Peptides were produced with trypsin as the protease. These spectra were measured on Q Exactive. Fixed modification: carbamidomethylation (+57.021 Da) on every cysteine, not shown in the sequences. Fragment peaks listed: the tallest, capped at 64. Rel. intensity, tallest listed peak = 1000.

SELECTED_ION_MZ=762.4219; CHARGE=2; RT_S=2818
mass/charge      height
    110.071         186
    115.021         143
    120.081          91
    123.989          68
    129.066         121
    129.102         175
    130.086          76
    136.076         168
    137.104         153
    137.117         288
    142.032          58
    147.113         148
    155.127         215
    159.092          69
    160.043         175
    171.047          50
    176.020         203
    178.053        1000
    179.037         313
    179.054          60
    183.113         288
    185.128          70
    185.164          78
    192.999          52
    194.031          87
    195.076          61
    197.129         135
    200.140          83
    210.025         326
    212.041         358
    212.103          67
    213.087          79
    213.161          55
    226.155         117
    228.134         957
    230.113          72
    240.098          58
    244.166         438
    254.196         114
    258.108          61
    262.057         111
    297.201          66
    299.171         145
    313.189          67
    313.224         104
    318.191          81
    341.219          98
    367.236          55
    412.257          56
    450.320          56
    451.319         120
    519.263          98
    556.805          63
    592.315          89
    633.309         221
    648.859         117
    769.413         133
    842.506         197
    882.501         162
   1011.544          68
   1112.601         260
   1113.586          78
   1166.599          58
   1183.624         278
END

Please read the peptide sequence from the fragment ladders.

Taking the precursor at m/z 762.4219 with its charge of 2+, we get a neutral mass of 1522.829 Da.

y series, C-terminal residue first, counted from water plus a proton (19.018):
y1 155.127: +136.109 = K(+8.01)
y2 318.191: +163.064 = Y
y4 519.263: +201.072 = a gap that may be N + S (this step gives no order)
y5 633.309: +114.046 = N
y6 769.413: +136.104 = K(+8.01)
y7 882.501: +113.088 = L/I
y8 1011.544: +129.043 = E
y9 1112.601: +101.057 = T
y10 1183.624: +71.023 = A
What remains between the final y ion and the whole peptide (MH+)? 340.21 = unidentified residues

b ladder from the N-terminus, baseline proton = 1.007:
b? 129.066: +128.059 = a gap that may be Q, or A + G (this step gives no order)
b? 228.134: +99.068 = V
b? 341.219: +113.085 = L/I
b? 412.257: +71.038 = A

Sequence with mass gaps: <gap 128.059>VLATELK(+8.01)N<gap 201.072>YK(+8.01). I and L are not distinguished.

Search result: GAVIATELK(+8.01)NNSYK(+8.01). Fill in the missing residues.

- GA: calculated 128.059, observed 128.059
- NS: calculated 201.075, observed 201.072
Total: 1522.833 Da calculated, 1522.829 Da from the precursor.

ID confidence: very high, 99%
Peaks accounted for: b2 = 129.07, imm Y = 136.08, y1-H2O = 137.12, y1 = 155.13, a3 = 200.14, b3 = 228.13, a4 = 313.22, y2 = 318.19, b4 = 341.22, b5 = 412.26, y4 = 519.26, y9++ = 556.81, y10++ = 592.32, y5 = 633.31, y11++ = 648.86, y6 = 769.41, y7 = 882.50, y8 = 1011.54, y9 = 1112.60, y10-NH3 = 1166.60, y10 = 1183.62